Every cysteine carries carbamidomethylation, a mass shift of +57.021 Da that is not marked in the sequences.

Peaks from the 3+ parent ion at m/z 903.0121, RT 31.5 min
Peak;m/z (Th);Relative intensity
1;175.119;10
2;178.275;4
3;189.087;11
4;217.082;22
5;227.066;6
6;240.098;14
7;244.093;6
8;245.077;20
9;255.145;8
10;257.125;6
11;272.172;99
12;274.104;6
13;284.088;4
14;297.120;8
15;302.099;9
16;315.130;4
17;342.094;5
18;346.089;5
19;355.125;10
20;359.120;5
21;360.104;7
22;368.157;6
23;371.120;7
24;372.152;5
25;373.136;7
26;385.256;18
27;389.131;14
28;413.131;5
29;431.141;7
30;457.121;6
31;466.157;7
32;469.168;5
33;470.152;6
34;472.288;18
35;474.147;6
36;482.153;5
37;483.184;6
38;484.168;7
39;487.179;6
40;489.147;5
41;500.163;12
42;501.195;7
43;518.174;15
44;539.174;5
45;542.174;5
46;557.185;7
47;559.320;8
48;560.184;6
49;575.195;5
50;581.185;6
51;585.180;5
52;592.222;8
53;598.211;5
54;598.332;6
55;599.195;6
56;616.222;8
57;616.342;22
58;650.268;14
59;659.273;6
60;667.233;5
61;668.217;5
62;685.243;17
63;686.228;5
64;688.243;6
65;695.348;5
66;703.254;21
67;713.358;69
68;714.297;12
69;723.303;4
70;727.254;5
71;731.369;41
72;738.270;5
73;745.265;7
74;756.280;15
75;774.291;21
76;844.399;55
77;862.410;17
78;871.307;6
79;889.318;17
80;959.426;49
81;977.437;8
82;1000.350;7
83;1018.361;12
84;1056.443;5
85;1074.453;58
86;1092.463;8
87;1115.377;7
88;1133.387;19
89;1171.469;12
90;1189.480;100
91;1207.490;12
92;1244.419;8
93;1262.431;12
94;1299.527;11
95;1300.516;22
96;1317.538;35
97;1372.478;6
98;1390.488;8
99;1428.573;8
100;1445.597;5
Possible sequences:
- SEGDEGQADEDEQQDDDMN(-17.03)GSSLPR: 0.75
- another sequence or form: 0.25
Observed mass: 2706.014 Da
Labelled peaks: 175.119 -> y1, 189.087 -> a2, 217.082 -> b2, 227.066 -> internal DE-H2O, 244.093 -> internal QD, 245.077 -> internal DE, 255.145 -> y2-NH3, 257.125 -> internal QQ, 272.172 -> y2, 274.104 -> b3, 284.088 -> internal EGD-H2O, 297.120 -> internal EGQ-H2O, 302.099 -> internal EGD, 315.130 -> internal EGQ, 342.094 -> internal DED-H2O, 346.089 -> internal DDD, 355.125 -> internal DEQ-H2O, 359.120 -> internal QDD, 360.104 -> internal DED, 371.120 -> b4-H2O, 372.152 -> internal QQD, 373.136 -> internal DEQ, 385.256 -> y3, 389.131 -> b4, 431.141 -> internal EGDE, 472.288 -> y4, 474.147 -> internal QDDD, 487.179 -> internal QQDD, 489.147 -> internal DEDE, 500.163 -> b5-H2O, 501.195 -> internal DEQQ, 518.174 -> b5, 557.185 -> b6-H2O, 559.320 -> y5, 575.195 -> b6, 598.332 -> y6-H2O, 616.342 -> y6, 650.268 -> y12-H2O++, 659.273 -> y12++, 685.243 -> b7-H2O, 686.228 -> b7-NH3, 695.348 -> y7-H2O, 703.254 -> b7, 713.358 -> y7, 714.297 -> y13-H2O++, 723.303 -> y13++, 756.280 -> b8-H2O, 774.291 -> b8, 844.399 -> y8, 871.307 -> b9-H2O, 889.318 -> b9, 959.426 -> y9, 1000.350 -> b10-H2O, 1018.361 -> b10, 1056.443 -> y10-H2O, 1074.453 -> y10, 1115.377 -> b11-H2O, 1133.387 -> b11, 1171.469 -> y11-H2O, 1189.480 -> y11, 1244.419 -> b12-H2O, 1262.431 -> b12, 1299.527 -> y12-H2O, 1300.516 -> y12-NH3, 1317.538 -> y12, 1372.478 -> b13-H2O, 1390.488 -> b13, 1428.573 -> y13-NH3, 1445.597 -> y13

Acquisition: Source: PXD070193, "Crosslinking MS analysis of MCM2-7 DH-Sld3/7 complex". This sample is of Saccharomyces cerevisiae origin. Crosslinking mass spectrometry was used to check the 3D organisation of the phosphorylated MCM2-7 double hexamer bound to Sld3-Sld7, especially the flexible Sld3/7 regions, in support of cryo-EM models. A single BS3-crosslinked preparation was digested and fractionated by size exclusion chromatography, and each fraction was analysed by LC-MS/MS, with some fractions injected twice. Conditions of this sample: run type: fraction series; material: purified MCM2-7 double hexamer-Sld3/Sld7 protein complex; treatment: BS3 crosslinking; dose: 5 mM BS3; extract: tryptic peptides, size exclusion enriched crosslinked peptides; fraction: SEC fraction 8. The digest was prepared with trypsin. The instrument in this experiment was Orbitrap Fusion Lumos.